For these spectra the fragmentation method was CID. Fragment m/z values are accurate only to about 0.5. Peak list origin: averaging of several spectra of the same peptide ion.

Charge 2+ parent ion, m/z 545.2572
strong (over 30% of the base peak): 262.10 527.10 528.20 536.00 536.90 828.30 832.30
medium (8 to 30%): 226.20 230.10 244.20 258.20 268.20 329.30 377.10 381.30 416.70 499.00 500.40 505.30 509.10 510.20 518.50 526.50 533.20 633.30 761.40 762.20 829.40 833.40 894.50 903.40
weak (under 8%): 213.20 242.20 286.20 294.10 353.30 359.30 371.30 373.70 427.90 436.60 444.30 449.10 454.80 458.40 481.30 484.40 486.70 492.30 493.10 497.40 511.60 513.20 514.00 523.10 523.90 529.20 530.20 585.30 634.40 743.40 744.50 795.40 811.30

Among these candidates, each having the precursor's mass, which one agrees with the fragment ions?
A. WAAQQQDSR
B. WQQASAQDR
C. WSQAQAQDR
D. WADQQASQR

A, i.e. WAAQQQDSR. A count of matched b and y ions gives 13 for A, 2 for B, 1 for C and 5 for D.

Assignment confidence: 0.99
Peak assignments: 230.10 (a2), 244.20 (y2-H2O or y4-H2O²⁺), 258.20 (b2), 262.10 (y2), 329.30 (b3), 377.10 (y3), 381.30 (y6²⁺), 416.70 (y7²⁺), 505.30 (y4), 536.00 (precursor-H2O²⁺), 585.30 (b5), 633.30 (y5), 634.40 (y5 13C), 743.40 (y6-H2O), 761.40 (y6), 811.30 (b7-NH3), 828.30 (b7), 829.40 (b7 13C), 832.30 (y7), 833.40 (y7 13C), 903.40 (y8)